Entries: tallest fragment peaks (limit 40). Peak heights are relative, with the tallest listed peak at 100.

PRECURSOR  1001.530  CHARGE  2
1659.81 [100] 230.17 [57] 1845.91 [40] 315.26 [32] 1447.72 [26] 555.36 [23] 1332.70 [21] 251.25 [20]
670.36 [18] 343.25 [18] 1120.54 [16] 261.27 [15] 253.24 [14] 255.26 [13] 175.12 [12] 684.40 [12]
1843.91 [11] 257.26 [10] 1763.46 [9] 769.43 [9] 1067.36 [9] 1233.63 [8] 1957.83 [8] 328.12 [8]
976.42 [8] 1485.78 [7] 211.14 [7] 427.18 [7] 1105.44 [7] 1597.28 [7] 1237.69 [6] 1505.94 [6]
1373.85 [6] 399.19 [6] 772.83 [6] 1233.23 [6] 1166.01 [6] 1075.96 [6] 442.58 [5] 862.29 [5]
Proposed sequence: [+229.1629]-LPDDVLFC[+57.0215]EEPLVAR (99%)
PTMs: a TMT 6/10/11-plex tag on the N-terminus and carbamidomethylation on C8
Chemical formula: C87[13C]4H145N20[15N]O27S
Theoretical neutral mass: 2001.0444 Da
Backbone bonds with an ion: 7 of 14
Organism: Mytilus galloprovincialis
Precursor neutral mass: 2001.045 Da
Marked peaks:
1659.81 [100](y14) 230.17 [57](intact tag) 1845.91 [40](unknown) 315.26 [32](a1) 1447.72 [26](unknown) 555.36 [23](y5) 1332.70 [21](y11) 251.25 [20](unknown)
670.36 [18](b4) 343.25 [18](b1) 1120.54 [16](y9) 261.27 [15](unknown) 253.24 [14](unknown) 255.26 [13](unknown) 175.12 [12](y1) 684.40 [12](y6)
1843.91 [11](unknown) 257.26 [10](unknown) 1763.46 [9](unknown) 769.43 [9](b5) 1067.36 [9](unknown) 1233.63 [8](y10) 1957.83 [8](unknown) 328.12 [8](PDD internal)
976.42 [8](unknown) 1485.78 [7](unknown) 211.14 [7](PL internal) 427.18 [7](PDDV internal) 1105.44 [7](unknown) 1597.28 [7](unknown) 1237.69 [6](unknown) 1505.94 [6](unknown)
1373.85 [6](unknown) 399.19 [6](unknown) 772.83 [6](unknown) 1233.23 [6](unknown) 1166.01 [6](unknown) 1075.96 [6](unknown) 442.58 [5](unknown) 862.29 [5](unknown)

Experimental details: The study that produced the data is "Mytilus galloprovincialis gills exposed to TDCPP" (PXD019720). The sample derives from Mytilus galloprovincialis. Conditions of this sample: run type: fraction series; material: gills; mixed conditions: control, solvent control (acetone) and TDCPP 10 µg/L at 7 and 28 days; extract: high pH reversed-phase peptide fraction; fraction: fraction 3. Digestion protease: trypsin. The mass spectrometer used for acquisition was LTQ Orbitrap Elite.